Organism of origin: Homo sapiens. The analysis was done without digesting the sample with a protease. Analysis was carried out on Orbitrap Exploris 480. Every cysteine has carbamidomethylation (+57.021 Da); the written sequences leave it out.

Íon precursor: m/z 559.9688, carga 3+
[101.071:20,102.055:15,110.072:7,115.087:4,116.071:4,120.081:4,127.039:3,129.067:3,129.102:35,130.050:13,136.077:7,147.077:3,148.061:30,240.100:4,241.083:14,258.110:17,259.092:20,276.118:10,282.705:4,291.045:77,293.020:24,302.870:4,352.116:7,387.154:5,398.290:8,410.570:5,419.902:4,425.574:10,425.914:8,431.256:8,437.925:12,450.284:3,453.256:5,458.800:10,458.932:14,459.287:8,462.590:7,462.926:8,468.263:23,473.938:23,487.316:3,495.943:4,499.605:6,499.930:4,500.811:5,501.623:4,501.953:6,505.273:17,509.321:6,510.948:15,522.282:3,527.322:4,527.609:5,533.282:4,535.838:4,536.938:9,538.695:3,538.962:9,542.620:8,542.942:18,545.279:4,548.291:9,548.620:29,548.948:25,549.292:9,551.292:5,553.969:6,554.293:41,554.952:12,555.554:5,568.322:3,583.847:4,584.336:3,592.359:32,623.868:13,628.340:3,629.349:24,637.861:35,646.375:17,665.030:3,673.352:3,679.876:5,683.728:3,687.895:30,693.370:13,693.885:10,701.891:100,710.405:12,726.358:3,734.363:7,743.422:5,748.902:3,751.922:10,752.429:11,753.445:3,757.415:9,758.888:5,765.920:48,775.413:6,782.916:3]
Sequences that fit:
1. KLRPPPARTPCQQE, 0.99
Formula: C71H120N24O21S; Calculated monoisotopic mass: 1676.8781 Da; Error: +3.9 ppm; Share of listed intensity explained: 36%; Bond coverage: 6 of 13; Source protein: Insulin-like growth factor-binding protein 2 (IGFBP2, P18065); Residues: 217-230; Species: Homo sapiens
Interpreted peaks: 101.071 -> imm. Q, 102.055 -> imm. E, 130.050 -> y1-H2O, 148.061 -> y1, 258.110 -> y2-H2O, 259.092 -> y2-NH3, 276.118 -> y2, 387.154 -> y3-NH3, 398.290 -> b3, 450.284 -> b8-NH3 2+, 458.800 -> b8 2+, 500.811 -> b9-NH3 2+, 509.321 -> b9 2+, 553.969 -> p-H2O 3+, 554.293 -> p-NH3 3+, 629.349 -> b11-NH3 2+, 637.861 -> b11 2+, 693.370 -> b12-NH3 2+, 701.891 -> b12 2+, 757.415 -> b13-NH3 2+, 765.920 -> b13 2+